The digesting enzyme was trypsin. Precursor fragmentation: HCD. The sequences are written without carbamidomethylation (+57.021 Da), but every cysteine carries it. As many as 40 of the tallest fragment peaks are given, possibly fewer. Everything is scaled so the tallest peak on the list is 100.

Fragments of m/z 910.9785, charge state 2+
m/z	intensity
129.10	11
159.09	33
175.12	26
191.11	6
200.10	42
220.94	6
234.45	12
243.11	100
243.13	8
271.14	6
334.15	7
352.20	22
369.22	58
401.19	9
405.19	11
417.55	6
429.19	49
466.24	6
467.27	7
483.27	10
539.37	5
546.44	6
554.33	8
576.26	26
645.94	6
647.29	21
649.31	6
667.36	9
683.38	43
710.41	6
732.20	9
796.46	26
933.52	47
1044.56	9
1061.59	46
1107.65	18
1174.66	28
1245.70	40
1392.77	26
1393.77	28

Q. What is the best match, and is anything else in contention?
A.
#1 (+43.01)-AQWFAIQHISLNPPR, 99%

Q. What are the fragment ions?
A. 159.09 = Imm-W | 175.12 = y1 | 243.11 = b2 | 334.15 = internal WF | 352.20 = y3-NH3 | 369.22 = y3 | 401.19 = a3 | 405.19 = internal WFA | 429.19 = b3 | 466.24 = y4-NH3 | 467.27 = y8^2+ | 483.27 = y4 | 576.26 = b4 | 647.29 = b5 | 683.38 = y6 | 796.46 = y7 | 933.52 = y8 | 1044.56 = y9-NH3 | 1061.59 = y9 | 1174.66 = y10 | 1245.70 = y11 | 1392.77 = y12 | 1393.77 = y12 iso1